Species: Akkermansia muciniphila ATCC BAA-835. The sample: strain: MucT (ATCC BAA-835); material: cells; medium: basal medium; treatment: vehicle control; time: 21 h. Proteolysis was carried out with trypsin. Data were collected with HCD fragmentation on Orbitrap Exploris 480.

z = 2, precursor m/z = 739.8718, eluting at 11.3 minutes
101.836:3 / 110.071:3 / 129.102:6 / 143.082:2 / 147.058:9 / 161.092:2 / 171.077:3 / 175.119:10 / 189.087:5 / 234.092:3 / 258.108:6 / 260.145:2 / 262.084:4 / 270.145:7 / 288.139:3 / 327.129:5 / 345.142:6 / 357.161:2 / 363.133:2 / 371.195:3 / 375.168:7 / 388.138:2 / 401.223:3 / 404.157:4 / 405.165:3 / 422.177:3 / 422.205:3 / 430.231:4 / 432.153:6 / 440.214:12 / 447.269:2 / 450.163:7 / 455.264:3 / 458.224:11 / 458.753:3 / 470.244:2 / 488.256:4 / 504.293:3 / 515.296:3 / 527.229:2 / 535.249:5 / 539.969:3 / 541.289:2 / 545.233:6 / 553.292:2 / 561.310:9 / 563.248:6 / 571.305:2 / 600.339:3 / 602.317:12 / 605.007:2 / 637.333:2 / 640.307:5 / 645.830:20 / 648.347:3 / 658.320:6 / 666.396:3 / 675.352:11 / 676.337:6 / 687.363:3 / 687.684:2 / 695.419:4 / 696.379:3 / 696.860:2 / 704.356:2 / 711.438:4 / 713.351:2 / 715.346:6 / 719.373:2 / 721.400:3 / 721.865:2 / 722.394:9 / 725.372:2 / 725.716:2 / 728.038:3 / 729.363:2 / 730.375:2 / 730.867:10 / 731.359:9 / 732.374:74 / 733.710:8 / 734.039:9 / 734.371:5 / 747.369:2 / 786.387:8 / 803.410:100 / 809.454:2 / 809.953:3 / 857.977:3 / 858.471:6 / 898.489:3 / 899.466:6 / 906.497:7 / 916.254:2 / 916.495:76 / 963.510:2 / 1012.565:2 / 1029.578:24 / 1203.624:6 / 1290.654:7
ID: STSC[Propionamide]LLAGNGGGSKR
How sure: 90%
Modified residues: propionamide on C4; Molecular formula: C58H103N21O22S; Monoisotopic mass: 1477.7307 Da; Mass error: -1.1 ppm; Matched intensity: 69%; Bond coverage: 11 of 14; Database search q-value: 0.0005; Source protein: DNA ligase (ligA, B2UL69); Location: 758-772; Organism: Akkermansia muciniphila; Observed mass: 1477.729 Da
Annotated peaks:
a2 161.092
b2-H2O 171.077
y1 175.119
b2 189.087
int SC[Propionamide]-CO 234.092
b3-H2O 258.108
int C[Propionamide]L-CO 260.145
int SC[Propionamide] 262.084
int C[Propionamide]L 288.139
int SC[Propionamide]L-H2O 357.161
int TSC[Propionamide] 363.133
int SC[Propionamide]L 375.168
int C[Propionamide]LL 401.223
b4-H2O 432.153
y4 447.269
b4 450.163
y10^2 458.753
int SC[Propionamide]LL 488.256
y5 504.293
y11^2 515.296
b5-H2O 545.233
y6 561.310
b5 563.248
y12^2 602.317
y13^2 645.830
b6-H2O 658.320
y7 675.352
b6 676.337
y8-NH3 715.346
a7 719.373
b7-H2O 729.363
precursor-H2O^2 730.867
precursor-NH3^2 731.359
y8 732.374
b7 747.369
b8-H2O 786.387
y9 803.410
y10-H2O 898.489
y10-NH3 899.466
y10 916.495
y11 1029.578
y12 1203.624
y13 1290.654